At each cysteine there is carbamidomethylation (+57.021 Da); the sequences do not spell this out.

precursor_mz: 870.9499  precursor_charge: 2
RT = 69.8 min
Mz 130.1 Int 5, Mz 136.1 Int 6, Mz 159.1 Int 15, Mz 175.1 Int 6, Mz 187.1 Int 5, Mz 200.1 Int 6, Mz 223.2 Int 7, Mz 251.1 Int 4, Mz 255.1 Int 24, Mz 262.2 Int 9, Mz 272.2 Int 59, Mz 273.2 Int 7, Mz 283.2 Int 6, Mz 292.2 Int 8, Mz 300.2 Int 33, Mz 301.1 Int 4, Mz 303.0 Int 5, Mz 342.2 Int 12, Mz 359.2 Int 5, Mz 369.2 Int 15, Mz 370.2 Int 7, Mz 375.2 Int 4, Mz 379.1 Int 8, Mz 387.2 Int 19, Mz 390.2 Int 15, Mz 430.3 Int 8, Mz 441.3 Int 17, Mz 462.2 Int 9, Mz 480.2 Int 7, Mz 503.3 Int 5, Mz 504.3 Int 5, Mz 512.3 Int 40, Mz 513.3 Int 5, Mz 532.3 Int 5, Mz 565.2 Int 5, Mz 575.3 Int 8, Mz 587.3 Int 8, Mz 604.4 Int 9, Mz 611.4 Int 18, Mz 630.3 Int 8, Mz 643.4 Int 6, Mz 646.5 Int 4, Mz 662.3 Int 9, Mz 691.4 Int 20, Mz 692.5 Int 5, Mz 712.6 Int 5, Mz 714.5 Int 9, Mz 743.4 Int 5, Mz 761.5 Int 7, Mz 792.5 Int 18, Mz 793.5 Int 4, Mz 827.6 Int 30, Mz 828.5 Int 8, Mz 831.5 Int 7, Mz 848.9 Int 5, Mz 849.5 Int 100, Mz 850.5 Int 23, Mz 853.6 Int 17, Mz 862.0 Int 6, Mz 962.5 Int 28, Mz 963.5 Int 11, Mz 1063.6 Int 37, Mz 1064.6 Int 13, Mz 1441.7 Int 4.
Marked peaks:
136.1: immonium Y
175.1: y1
262.2: y2
272.2: a2
283.2: b2-NH3
300.2: b2
359.2: a3
369.2: b3-H2O
387.2: b3
390.2: y3
503.3: y4
604.4: y5
691.4: y6
692.5: y6 iso1
761.5: b6-H2O
792.5: y7
793.5: y7 iso1
831.5: y8-H2O
849.5: y8
850.5: y8 iso1
862.0: precursor-H2O++
962.5: y9
963.5: y9 iso1
1063.6: y10
1064.6: y10 iso1
1441.7: y13
Candidate peptides:
1) WLSYQTIGTSTIQSR - high, 99%
PTMs: none
Elemental formula: C77H121N21O25
Intensity explained: 56%
From protein: Molybdenum cofactor biosynthesis protein B (moaB, A0ABU5LP52)
Residues: 109-123
Observed mass: 1739.885 Da

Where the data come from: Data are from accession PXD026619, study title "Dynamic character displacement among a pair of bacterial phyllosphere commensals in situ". The study covers Rhizobium sp. Leaf68 and Sphingomonas sp. Leaf257. Protease used: trypsin. Fragment spectra were generated by HCD and measured on Orbitrap Fusion. The fragment scans are low resolution (about ±0.5 m/z).